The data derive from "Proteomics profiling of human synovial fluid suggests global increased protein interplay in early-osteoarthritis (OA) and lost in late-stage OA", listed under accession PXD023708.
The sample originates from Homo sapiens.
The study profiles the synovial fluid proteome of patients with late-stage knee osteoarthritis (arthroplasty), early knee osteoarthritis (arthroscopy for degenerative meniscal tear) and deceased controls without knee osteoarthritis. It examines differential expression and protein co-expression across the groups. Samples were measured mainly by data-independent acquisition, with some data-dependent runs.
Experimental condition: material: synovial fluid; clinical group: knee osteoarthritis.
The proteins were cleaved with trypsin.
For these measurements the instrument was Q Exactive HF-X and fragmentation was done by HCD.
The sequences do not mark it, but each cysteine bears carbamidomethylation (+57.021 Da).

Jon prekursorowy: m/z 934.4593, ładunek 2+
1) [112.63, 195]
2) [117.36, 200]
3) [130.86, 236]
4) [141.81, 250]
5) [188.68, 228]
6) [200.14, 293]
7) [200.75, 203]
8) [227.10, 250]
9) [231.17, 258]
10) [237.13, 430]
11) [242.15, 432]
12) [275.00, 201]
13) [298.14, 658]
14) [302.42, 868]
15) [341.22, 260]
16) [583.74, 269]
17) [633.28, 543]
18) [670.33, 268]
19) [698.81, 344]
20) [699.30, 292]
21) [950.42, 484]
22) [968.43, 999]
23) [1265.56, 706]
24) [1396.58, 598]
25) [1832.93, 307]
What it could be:
  VHVSEEGTEPEAMLQVL | 0.90
Modifications: none; Formula: C80H130N20O29S; Theoretical neutral mass: 1866.9033 Da; Precursor mass error: +0.4 ppm; Explained intensity: 61%; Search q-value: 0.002; Taxon: Homo sapiens; Observed mass: 1866.904 Da; Peptide ends: one end was not made by the enzyme; Residues whose order the peaks leave open: V1-H2, V3-E9, P10-A12, L14-Q15, V16-L17
Peaks accounted for: 231.17 (y2 +VL); 237.13 (b2 +VH); 968.43 (b9); 1265.56 (b12 +PEA); 633.28 (b12 2+); 1396.58 (b13 +M); 698.81 (b13 2+); 341.22 (y3-H2O); 950.42 (b9-H2O); 227.10 (EP internal); 242.15 (LQ internal); 298.14 (PEA internal)